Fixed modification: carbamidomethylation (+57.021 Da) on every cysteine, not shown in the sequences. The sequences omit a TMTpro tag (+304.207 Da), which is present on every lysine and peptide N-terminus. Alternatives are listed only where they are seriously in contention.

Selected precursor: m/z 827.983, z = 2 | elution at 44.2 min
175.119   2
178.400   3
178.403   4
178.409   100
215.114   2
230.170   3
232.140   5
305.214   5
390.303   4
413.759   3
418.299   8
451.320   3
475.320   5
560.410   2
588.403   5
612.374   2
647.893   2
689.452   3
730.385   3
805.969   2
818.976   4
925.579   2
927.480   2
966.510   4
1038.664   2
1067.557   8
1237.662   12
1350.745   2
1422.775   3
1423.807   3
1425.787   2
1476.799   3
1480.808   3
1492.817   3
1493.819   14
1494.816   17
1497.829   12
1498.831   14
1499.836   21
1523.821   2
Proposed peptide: LGITHVLNAAEGR
Certainty: secure, 99%
Not ruled out: n/a
PTMs: only the fixed ones
Molecular formula: C66[13C]7H124N20[15N]2O21
Theoretical neutral mass: 1653.9487 Da
Explained intensity: 26%
Species: Homo sapiens
Neutral mass: 1653.951 Da
What each peak is: y1 (175.12), y2 (232.14), y7 (730.39), y9 (966.51), y10 (1067.56), y12 (1237.66), b1 (418.30), b2 (475.32), b3 (588.40), b4 (689.45), b6 (925.58), b7 (1038.66), b9++ (612.37), b10++ (647.89), y2-NH3 (215.11), a1 (390.30), a3 (560.41), precursor-H2O++ (818.98), intact tag (305.21)

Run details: Material from Homo sapiens was analysed. Experimental condition: strain: HCT116; material: cell lysate; extract: soluble fraction after 48-58 °C heat gradient; multiplexed treatments: water control, O-acetyl-ADP-ribose, ADP-ribose, nicotinamide, NAD, AMP (1 mM each). enzyme=trypsin. These are HCD spectra acquired on Orbitrap Fusion Lumos.